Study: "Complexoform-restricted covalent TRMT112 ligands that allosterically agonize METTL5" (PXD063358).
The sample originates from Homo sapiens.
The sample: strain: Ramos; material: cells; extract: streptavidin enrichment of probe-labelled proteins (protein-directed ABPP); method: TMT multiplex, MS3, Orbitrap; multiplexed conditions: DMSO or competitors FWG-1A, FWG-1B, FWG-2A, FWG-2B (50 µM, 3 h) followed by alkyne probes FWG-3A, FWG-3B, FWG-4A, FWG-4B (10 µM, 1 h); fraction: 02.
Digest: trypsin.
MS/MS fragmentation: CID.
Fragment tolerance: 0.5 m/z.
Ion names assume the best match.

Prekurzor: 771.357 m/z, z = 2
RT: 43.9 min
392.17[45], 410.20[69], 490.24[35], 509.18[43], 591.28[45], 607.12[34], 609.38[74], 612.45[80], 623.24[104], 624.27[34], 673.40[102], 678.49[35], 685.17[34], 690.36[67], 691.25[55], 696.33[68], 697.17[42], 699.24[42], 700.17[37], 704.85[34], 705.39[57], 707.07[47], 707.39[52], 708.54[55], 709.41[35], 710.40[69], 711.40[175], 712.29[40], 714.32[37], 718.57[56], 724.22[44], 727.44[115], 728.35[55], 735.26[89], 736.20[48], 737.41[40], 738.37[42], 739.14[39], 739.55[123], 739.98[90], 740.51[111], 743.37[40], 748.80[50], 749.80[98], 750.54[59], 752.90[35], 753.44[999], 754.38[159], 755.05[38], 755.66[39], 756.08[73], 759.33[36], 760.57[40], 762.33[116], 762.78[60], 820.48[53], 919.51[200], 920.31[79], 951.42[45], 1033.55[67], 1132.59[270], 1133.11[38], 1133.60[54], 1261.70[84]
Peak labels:
- 410.20: y3
- 509.18: y4
- 623.24: y5
- 951.42: y9
- 490.24: b2
- 591.28: b3
- 705.39: b5
- 820.48: b6
- 919.51: b7
- 1033.55: b8
- 1132.59: b9
- 1261.70: b10
- 392.17: y3-H2O
- 762.33: p-H2O²⁺
- 624.27: y5 13C
Likeliest peptide: (+304.21)-GQTGGDVNVEM(+15.99)D
Confidence in the match: secure
Modified residues: a TMTpro tag on the N-terminus and oxidation on M11 | Backbone bonds with an ion: 8 of 11 | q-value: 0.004 | Termini: one end was not made by the enzyme